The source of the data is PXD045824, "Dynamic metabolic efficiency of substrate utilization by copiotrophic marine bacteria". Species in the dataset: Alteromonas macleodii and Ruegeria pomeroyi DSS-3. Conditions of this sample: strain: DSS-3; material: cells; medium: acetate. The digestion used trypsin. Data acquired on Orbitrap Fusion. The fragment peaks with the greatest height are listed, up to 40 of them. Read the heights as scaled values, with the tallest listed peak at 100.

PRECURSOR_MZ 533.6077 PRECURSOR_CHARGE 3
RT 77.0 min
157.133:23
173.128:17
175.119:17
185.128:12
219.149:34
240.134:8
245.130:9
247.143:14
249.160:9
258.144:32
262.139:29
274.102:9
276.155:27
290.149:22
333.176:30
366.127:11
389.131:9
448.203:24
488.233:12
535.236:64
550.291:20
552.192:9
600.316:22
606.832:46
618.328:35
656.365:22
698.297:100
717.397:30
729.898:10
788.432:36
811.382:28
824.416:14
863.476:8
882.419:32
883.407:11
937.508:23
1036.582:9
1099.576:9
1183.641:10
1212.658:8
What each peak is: y6+ at 698.297; y5+ at 535.236; b8+ at 788.432; b6+ at 618.328; y8+ at 882.419; internal-GIS at 258.144; y3+ at 333.176; b7+ at 717.397; y2+ at 262.139; y7+ at 811.382; y4+ at 448.203; internal-AI-CO at 157.133; b6-H2O+ at 600.316; internal-AI at 185.128; internal-YSD at 366.127; internal-SDAD at 389.131; internal-SDA at 274.102; internal-GIS-H2O at 240.134
Best hit: KMGISTVAIYSDADK
Certainty: firm
Also possible: none
Elemental formula: C69H115N17O24S; Calculated mass: 1597.8022 Da; Mass error: -0.6 ppm; Intensity explained: 60%; Protein: Propionyl-CoA carboxylase alpha chain (pccA, Q5LUF3); Species: Ruegeria pomeroyi; Observed mass: 1597.801 Da
Likely interfering peptide: AAFVLASRPISPDEK/3 at m/z 534.29, with y2+ at 276.155; b3+ at 290.149; y4+ at 488.233; y10+ at 1099.576; y11+ at 1212.658